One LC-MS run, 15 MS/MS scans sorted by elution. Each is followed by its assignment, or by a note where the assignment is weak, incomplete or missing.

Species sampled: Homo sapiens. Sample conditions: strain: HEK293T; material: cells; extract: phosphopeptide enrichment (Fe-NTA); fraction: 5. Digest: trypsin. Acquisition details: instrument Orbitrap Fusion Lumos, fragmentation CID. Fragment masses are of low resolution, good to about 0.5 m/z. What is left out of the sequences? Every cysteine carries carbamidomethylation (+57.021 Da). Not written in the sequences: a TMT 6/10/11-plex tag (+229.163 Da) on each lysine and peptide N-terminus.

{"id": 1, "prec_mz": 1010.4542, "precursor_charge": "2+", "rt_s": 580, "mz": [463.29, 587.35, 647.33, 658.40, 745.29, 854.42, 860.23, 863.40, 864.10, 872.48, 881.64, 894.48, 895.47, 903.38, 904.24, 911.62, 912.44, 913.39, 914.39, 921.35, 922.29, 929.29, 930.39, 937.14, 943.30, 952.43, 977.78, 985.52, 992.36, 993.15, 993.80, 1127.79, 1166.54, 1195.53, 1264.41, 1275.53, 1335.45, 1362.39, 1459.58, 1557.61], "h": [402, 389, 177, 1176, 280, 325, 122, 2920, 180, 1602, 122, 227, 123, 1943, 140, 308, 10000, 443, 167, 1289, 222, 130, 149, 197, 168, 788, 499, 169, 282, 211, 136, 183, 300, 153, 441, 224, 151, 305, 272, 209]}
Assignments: nothing assigned
Assignment: unidentified

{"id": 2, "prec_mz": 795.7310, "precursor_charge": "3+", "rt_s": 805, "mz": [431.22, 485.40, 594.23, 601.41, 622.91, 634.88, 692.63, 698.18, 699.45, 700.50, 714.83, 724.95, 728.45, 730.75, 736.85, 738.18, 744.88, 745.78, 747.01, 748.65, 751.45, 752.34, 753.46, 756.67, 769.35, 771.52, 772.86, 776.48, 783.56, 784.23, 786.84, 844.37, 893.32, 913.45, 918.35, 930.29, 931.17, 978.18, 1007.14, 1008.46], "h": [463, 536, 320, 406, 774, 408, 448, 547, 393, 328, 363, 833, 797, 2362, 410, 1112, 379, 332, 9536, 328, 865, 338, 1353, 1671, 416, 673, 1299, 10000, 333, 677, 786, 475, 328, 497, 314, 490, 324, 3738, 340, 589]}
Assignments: y9 930.29; b15 2+ 728.45; b16 2+ +G 756.67; b20 2+ 978.18; b17-H2O 2+ 776.48; y9 13C 931.17
Assignment: AGTATSPAGSSPAVAGGTQRPAED [0.60]; else other [0.40]

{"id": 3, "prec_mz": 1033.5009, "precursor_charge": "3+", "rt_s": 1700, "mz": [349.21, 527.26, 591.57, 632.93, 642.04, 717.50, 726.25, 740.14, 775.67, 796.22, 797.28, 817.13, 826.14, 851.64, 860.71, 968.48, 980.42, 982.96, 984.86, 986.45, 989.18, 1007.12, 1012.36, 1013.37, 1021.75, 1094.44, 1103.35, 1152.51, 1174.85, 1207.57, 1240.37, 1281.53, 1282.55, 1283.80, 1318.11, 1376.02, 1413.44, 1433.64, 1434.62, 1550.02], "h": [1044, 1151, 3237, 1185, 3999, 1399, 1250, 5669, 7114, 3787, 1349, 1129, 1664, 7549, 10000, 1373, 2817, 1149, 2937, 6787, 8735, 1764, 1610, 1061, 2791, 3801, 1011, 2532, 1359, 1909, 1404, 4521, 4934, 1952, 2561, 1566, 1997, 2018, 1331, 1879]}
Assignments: y3 +SSR 349.21; y8 796.22; y10 +TD 1012.36; y13 +PTA 1281.53; b3 +PAE 527.26; b7 2+ 591.57; b8 +T 1282.55; b10 2+ +PV 740.14; b11 +A 1550.02; b12 2+ +T 826.14; b17 2+ 1094.44; b18 2+ +D 1152.51; b22 2+ 1318.11; b23 2+ +D 1376.02; y15-H3PO4 2+ 726.25; b18-H3PO4 2+ 1103.35; y15 2+ or b11 2+ 775.67; y17 2+ or b13-H3PO4 2+ 860.71; y8 13C 797.28; y10 13C 1013.37
Assignment: PAEKPAETPVATS[Phospho]PTATDSTSGDSSR [0.95]
Modified residues: phosphorylation on S13
Elemental formula: C120[13C]8H211N32[15N]2O52P
Error: -1.6 ppm
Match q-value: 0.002

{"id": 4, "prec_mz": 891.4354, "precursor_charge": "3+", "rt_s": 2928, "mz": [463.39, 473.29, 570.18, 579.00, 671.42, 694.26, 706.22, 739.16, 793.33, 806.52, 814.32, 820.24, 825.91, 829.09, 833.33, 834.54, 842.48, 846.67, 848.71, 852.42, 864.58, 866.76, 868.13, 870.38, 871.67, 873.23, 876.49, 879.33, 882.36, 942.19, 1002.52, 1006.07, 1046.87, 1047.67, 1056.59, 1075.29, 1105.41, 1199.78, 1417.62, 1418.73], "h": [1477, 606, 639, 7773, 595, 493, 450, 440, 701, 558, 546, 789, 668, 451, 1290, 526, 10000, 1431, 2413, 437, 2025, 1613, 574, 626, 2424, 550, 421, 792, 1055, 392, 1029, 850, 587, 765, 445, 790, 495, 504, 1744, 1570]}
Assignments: y2 +SK 463.39; y8 2+ 579.00; b4 706.22; b16 2+ 1047.67; y14-H3PO4 2+ 870.38; b11-H3PO4 1417.62; b13-H2O 2+ 846.67; b15-H3PO4 2+ 942.19; b11-H3PO4 13C 1418.73
Assignment: EAFEQPQTSST[Phospho]PPRDLDSK picked at isotope +1 [0.35]; else EAFEQPQTS[Phospho]STPPRDLDSK picked at isotope +1 [0.20]; else EAFEQPQTSS[Phospho]TPPRDLDSK picked at isotope +1 [0.20]; else EAFEQPQT[Phospho]SSTPPRDLDSK picked at isotope +1 [0.10]; else other [0.15]

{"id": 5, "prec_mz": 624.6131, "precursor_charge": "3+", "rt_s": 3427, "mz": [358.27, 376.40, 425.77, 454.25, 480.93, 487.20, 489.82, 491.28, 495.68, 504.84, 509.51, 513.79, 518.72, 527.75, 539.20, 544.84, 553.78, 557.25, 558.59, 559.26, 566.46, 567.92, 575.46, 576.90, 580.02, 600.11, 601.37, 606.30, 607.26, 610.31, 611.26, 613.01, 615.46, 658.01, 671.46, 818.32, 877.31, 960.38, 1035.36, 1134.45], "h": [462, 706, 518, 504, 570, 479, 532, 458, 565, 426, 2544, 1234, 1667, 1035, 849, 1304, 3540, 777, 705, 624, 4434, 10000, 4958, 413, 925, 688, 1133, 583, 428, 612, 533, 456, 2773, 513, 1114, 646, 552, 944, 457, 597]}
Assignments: y5 557.25; y6 +N 671.46; y7 +F 818.32; b5 2+ 425.77; b6 2+ +G 454.25; b7 2+ +F 527.75; b8 2+ +F 601.37; y5-H2O 539.20; b7-H2O 2+ 518.72
Assignment: HNSS[Phospho]DGFFNN[Deamidated]GPLR [0.65]; else other [0.35]

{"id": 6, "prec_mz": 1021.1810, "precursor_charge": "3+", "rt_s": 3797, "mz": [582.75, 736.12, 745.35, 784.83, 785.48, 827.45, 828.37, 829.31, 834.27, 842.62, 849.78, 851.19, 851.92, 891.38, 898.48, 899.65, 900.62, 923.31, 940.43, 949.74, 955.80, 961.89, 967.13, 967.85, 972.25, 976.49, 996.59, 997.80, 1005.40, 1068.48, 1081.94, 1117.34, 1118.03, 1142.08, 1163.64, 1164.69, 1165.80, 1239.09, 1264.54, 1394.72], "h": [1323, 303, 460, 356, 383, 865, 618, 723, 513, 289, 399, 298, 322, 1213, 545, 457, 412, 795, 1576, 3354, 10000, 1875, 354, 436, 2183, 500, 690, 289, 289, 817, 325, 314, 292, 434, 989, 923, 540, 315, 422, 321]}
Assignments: y5 827.45; y9 1163.64; y9 2+ 582.75; b9-H3PO4 2+ 784.83; b15-H3PO4 2+ 1068.48
Assignment: KRESES[Phospho]ES[Phospho]DETPPAAPQLIK picked at isotope +2 [0.20]; else KRES[Phospho]ESES[Phospho]DETPPAAPQLIK picked at isotope +2 [0.15]; else KRES[Phospho]ES[Phospho]ESDETPPAAPQLIK picked at isotope +2 [0.15]; else KRESESES[Phospho]DET[Phospho]PPAAPQLIK picked at isotope +2 [0.15]; else other [0.35]

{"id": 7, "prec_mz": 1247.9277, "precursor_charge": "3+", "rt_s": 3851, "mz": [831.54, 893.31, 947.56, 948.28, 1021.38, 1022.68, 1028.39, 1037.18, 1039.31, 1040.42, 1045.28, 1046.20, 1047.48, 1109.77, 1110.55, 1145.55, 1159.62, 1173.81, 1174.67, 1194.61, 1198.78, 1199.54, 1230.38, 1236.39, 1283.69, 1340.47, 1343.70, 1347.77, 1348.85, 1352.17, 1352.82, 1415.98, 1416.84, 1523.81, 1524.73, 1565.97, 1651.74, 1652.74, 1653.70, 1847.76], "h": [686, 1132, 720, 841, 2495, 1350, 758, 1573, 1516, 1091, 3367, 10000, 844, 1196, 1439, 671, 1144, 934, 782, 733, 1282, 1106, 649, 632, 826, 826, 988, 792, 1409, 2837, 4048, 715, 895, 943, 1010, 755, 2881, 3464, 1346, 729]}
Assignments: y6 948.28; y8 +NP 1159.62; y10 +ST 1347.77; y14 2+ 831.54; y16 2+ +MT 947.56; y20 2+ 1109.77; y21 2+ +A 1145.55; y22 2+ +G 1173.81; y27 2+ 1415.98; b7 1039.31; b13 1523.81; b15 +GA 1651.74; b17 +PV 1847.76; b26 2+ 1348.85; b6-H2O 893.31; b7-H2O 1021.38; y18 2+ or y7 1045.28; b7 13C 1040.42; b13 13C 1524.73; b15 13C 1652.74
Assignment: NTS[Phospho]PTTQPTASGAGAPVMTGAGESTNPENSELK picked at isotope +1 [0.70]; else NT[Phospho]SPTTQPTASGAGAPVMTGAGESTNPENSELK picked at isotope +1 [0.05]; else NTSPT[Phospho]TQPTASGAGAPVMTGAGESTNPENSELK picked at isotope +1 [0.05]; else other [0.20]

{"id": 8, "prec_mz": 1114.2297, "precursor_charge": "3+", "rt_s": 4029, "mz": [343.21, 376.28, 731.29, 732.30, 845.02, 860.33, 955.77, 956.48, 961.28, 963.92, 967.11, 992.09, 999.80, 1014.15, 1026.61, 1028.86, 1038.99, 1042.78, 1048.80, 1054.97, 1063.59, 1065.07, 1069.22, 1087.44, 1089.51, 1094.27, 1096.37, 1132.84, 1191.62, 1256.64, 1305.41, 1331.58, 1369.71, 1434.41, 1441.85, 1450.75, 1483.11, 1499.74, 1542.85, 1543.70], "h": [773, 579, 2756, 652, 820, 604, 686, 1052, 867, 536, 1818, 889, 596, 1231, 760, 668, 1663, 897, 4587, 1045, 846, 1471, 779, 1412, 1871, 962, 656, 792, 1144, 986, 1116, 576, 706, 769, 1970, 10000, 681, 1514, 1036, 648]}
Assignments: y1 +K 376.28; y4 +PEE 731.29; y5 +E 860.33; y8 +DSE 1191.62; y22 2+ 1499.74; b1 +I 343.21; b13 2+ 956.48; b14 2+ +A 992.09; b22 2+ 1483.11; y10-H3PO4 1331.58; y11-H3PO4 2+ 845.02; b15-H3PO4 2+ 1026.61; b19-H3PO4 2+ 1256.64; b21-H3PO4 2+ 1369.71; b22-H3PO4 2+ 1434.41; b20-H3PO4 2+ or b19 2+ 1305.41; y22-H3PO4 2+ or y21 2+ 1450.75; y4 13C 732.30
Assignment: IPATEQTN[Deamidated]QVIEKAS[Phospho]DSEEPEEK [0.55]; else IPATEQ[Deamidated]TNQVIEKAS[Phospho]DSEEPEEK [0.15]; else IPATEQTNQ[Deamidated]VIEKAS[Phospho]DSEEPEEK [0.15]; else other [0.15]

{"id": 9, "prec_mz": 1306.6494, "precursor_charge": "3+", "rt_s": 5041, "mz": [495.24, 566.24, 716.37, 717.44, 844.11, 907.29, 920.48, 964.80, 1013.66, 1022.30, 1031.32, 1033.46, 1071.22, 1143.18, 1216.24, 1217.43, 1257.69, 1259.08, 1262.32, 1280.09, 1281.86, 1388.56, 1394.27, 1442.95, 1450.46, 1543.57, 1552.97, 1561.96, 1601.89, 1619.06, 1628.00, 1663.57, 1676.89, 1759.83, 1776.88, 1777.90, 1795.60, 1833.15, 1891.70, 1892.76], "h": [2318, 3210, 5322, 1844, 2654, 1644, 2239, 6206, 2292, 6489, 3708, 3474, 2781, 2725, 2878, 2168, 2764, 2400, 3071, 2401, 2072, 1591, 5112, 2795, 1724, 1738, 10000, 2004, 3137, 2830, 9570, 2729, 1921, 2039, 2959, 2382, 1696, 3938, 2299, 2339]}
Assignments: y7 716.37; y17 1776.88; y18 +D 1891.70; y24 2+ 1394.27; y25 2+ +P 1442.95; y28 2+ +QEL 1628.00; b3 +GAH 495.24; b4 +A 566.24; b7 +PQE 920.48; b8 +L 1033.46; b15 2+ 1013.66; b16 2+ +D 1071.22; b25 2+ 1543.57; y17-NH3 1759.83; y26-H3PO4 2+ 1450.46; b14-H3PO4 2+ 907.29; b15-H3PO4 2+ 964.80; b16-H3PO4 2+ 1022.30; b18-H3PO4 2+ 1143.18; b12 2+ or b19 3+ 844.11; y28-H2O 2+ or y28-NH3 2+ 1619.06; y7 13C 717.44; y17 13C 1777.90; y18 13C 1892.76
Assignment: GAHAPQELPQAKGS[Phospho]DDELFLGGSNQDSVQGLGR picked at isotope +1 [0.70]; else GAHAPQELPQAKGS[Phospho]DDELFLGGSN[Deamidated]QDSVQGLGR [0.10]; else GAHAPQELPQAKGS[Phospho]DDELFLGGSNQ[Deamidated]DSVQGLGR [0.05]; else other [0.15]

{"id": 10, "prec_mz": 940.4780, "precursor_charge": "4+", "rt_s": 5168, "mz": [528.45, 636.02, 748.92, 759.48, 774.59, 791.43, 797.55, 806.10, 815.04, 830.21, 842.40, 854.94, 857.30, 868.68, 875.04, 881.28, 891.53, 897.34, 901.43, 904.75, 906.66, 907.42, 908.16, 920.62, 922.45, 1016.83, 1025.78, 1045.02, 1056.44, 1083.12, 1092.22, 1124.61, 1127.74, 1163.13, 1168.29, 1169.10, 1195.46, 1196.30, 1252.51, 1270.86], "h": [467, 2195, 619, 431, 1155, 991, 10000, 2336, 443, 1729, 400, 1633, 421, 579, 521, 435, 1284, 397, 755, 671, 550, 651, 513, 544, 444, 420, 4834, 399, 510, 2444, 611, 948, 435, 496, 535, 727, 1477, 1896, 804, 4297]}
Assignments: y12 1270.86; y12 2+ 636.02; b3 +QVA 528.45; b8 1056.44; b19 2+ 1083.12; b20 3+ +R 774.59; b30 3+ 1124.61; y22-H3PO4 2+ 1168.29; y14 2+ or b21-H3PO4 3+ 797.55; b13 2+ or y15-H3PO4 2+ 806.10; y15 2+ or b14 2+ 854.94; b18 2+ or y19 2+ 1025.78; b32 3+ or b21-H3PO4 2+ 1195.46
Assignment: QVASSQLLTPAERPGGLDDRS[Phospho]PPGSSETVELVR picked at isotope +1 [0.70]; else QVASSQLLTPAERPGGLDDRSPPGSS[Phospho]ETVELVR picked at isotope +1 [0.05]; else QVASSQLLTPAERPGGLDDRSPPGSSET[Phospho]VELVR picked at isotope +1 [0.05]; else QVASSQLLTPAERPGGLDDRSPPGS[Phospho]SETVELVR picked at isotope +1 [0.05]

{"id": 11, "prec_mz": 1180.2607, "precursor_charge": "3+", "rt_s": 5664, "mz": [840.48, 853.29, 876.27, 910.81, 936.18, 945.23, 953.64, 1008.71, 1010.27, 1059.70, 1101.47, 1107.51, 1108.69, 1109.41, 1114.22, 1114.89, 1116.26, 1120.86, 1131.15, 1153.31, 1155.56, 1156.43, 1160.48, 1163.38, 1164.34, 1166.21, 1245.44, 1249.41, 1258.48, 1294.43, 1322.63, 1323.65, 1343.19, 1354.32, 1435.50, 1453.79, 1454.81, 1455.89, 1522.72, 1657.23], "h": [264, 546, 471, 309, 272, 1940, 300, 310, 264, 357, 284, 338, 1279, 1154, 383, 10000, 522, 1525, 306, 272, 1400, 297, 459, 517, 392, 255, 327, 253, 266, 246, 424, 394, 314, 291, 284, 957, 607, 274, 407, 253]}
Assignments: y8 1114.89; y11 +PEL 1453.79; y15 2+ 1108.69; y20 2+ 1343.19; b5 853.29; b10 1322.63; b11 2+ +K 840.48; b20 2+ 1354.32; y15-H3PO4 2+ 1059.70; b17-H3PO4 2+ 1163.38; b10 13C 1323.65; y11 13C 1454.81
Assignment: EEHLDVASPDKAS[Phospho]S[Phospho]PELPVSVENIK picked at isotope +1 [0.60]; else EEHLDVASPDKASS[Phospho]PELPVS[Phospho]VENIK picked at isotope +1 [0.20]; else EEHLDVASPDKAS[Phospho]SPELPVS[Phospho]VENIK picked at isotope +1 [0.05]

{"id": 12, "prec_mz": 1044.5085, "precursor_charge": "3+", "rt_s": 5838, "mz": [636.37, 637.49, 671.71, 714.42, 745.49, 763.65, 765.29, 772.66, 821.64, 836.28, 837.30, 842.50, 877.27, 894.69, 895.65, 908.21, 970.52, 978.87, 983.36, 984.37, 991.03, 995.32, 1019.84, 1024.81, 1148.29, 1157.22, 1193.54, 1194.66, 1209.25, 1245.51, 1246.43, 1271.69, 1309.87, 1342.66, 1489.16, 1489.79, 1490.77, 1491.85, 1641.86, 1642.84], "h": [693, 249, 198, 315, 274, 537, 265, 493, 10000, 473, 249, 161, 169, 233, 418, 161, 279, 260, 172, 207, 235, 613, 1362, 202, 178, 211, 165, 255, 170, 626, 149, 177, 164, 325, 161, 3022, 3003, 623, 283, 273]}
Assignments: y3 +PYK 636.37; y12 1641.86; y12 2+ 821.64; b4 714.42; b5 +Q 842.50; b6 +Q 970.52; b9 +GED 1271.69; b11 +AF 1489.79; b11 2+ 745.49; y3 13C 637.49; b11 13C 1490.77; y12 13C 1642.84
Assignment: NQEIQQGEDAFPPSS[Phospho]PLFAEPYK picked at isotope +1 [0.75]; else NQEIQQGEDAFPPS[Phospho]SPLFAEPYK picked at isotope +1 [0.20]

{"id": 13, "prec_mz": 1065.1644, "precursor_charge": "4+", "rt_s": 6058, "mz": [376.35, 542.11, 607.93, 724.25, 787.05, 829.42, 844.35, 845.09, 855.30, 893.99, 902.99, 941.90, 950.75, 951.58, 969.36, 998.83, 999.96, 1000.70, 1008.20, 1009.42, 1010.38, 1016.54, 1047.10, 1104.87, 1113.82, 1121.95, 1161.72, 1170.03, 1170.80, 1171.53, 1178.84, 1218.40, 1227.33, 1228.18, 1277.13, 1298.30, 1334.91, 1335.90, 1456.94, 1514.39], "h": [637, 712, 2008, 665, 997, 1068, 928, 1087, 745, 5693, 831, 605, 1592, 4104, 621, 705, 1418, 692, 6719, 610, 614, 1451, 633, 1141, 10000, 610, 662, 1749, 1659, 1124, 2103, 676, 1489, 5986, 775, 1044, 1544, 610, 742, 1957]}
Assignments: y1 +K 376.35; y11 2+ 829.42; y14 2+ +DGA 950.75; y17 2+ +PEV 1113.82; y18 2+ +L 1170.03; y20 2+ +VD 1277.13; y21 2+ +D 1334.91; y23 2+ +DE 1456.94; b4 724.25; b5 +M 855.30; b6 +N 969.36; y8-H3PO4 2+ 607.93; y13-H3PO4 2+ 844.35; y19-H2O 2+ 1218.40; y15-H3PO4 2+ or b6-H2O 951.58; y17-NH3 2+ or y17-H2O 2+ 1104.87; b19 2+ or y19-H3PO4 2+ 1178.84; y19 2+ or b20-H2O 2+ 1227.33
Assignment: FSEMMNNM[Oxidation]GGDEDVDLPEVDGADDDS[Phospho]QDS[Phospho]DDEK picked at isotope +2 [0.65]; else FSEMMNN[Deamidated]M[Oxidation]GGDEDVDLPEVDGADDDS[Phospho]QDS[Phospho]DDEK picked at isotope +1 [0.15]; else FSEMM[Oxidation]NNMGGDEDVDLPEVDGADDDS[Phospho]QDS[Phospho]DDEK picked at isotope +2 [0.05]; else other [0.15]

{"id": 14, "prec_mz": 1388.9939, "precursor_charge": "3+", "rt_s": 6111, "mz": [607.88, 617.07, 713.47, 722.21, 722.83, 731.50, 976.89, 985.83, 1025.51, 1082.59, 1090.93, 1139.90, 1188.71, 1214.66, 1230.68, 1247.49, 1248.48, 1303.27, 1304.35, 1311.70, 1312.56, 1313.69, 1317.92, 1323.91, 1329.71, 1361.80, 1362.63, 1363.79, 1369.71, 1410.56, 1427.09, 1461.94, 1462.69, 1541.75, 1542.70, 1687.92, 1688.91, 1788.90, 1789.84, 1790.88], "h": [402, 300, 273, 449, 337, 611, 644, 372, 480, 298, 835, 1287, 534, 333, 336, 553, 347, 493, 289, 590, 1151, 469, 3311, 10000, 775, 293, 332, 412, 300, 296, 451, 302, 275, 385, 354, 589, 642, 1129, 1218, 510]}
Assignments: y11 1362.63; y12 +V 1461.94; y12 2+ 731.50; y14 +PE 1687.92; y15 +T 1788.90; b5 1082.59; b7 +DD 1312.56; y6-NH3 713.47; b7-H3PO4 1214.66; b7-H3PO4 2+ 607.88; b15-H3PO4 2+ 1025.51; b22-H3PO4 2+ 1410.56; b17-H3PO4 2+ or b26-H2O 3+ 1139.90; b7 13C 1313.69; y14 13C 1688.91; y15 13C 1789.84
Assignment: RKGS[Phospho]DDDGGDS[Phospho]PVQDIDTPEVDLYQLQVNTLR picked at isotope +1 [0.80]; else other [0.20]

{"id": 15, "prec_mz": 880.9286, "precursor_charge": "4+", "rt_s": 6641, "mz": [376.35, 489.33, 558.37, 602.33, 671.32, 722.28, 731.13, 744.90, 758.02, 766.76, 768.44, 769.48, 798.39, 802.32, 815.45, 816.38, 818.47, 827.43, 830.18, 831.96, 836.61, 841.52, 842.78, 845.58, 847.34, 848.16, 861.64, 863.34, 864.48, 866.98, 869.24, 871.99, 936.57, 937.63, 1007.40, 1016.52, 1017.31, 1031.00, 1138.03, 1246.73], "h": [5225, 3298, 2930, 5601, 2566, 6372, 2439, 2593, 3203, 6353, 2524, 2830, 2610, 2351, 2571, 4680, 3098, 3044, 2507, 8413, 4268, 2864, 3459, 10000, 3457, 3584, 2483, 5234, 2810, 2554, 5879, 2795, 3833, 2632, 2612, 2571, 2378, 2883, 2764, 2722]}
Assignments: y1 +K 376.35; y3 +PE 602.33; y4 +S[Phospho] 769.48; y16 2+ 1016.52; y18 2+ +EL 1138.03; b9 2+ 558.37; b10 +M 1246.73; b12 2+ +EL 744.90; b14 2+ +NS 845.58; y4-H3PO4 671.32; y14-H3PO4 2+ 866.98; b14-H2O 2+ 836.61; b16-H2O 2+ 936.57
Assignment: EGISDVVEGMELNSSITSQDVLMSS[Phospho]PEK picked at isotope +1 [0.85]; else other [0.15]
Modified residues: phosphorylation on S25
Elemental formula: C139[13C]8H246N33[15N]2O57PS2
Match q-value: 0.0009